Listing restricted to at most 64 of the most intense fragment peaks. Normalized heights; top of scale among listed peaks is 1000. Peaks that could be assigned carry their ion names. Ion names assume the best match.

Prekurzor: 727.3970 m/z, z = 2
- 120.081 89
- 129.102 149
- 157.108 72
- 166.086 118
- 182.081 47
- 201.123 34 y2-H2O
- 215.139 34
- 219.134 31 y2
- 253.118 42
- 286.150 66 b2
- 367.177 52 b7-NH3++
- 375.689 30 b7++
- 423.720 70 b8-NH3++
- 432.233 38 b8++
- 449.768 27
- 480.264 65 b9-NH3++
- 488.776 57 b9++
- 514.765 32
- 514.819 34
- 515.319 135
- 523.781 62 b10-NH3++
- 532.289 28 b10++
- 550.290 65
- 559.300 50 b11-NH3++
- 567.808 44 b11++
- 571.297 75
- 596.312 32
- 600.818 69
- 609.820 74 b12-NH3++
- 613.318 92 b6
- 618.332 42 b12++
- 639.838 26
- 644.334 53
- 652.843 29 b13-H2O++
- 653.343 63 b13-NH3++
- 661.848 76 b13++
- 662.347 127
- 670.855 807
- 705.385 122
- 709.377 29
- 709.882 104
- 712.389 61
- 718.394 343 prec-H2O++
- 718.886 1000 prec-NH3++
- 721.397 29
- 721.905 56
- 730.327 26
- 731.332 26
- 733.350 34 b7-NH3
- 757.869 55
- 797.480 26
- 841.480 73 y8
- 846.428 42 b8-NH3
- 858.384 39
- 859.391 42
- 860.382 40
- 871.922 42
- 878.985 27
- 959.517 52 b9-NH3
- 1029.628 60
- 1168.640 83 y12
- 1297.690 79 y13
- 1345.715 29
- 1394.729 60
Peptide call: REGGGRHIISATSL (prob. 0.99)
Calculated mass: 1452.7797 Da | Precursor mass error: -0.2 ppm | Share of listed intensity explained: 48% | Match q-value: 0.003 | Protein match: Protein PRRC2B (PRRC2B, Q5JSZ5) | Protein positions: 210-223 | Precursor neutral mass: 1452.779 Da | Residues whose order the peaks leave open: G3-R6

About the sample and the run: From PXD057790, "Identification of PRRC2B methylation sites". The sample derives from Homo sapiens. Sample details: strain: HEK 293T; extract: chymotrypsin digest. Peptides were produced with chymotrypsin as the protease. The fragmentation method was HCD, and the measurements were made on Q Exactive.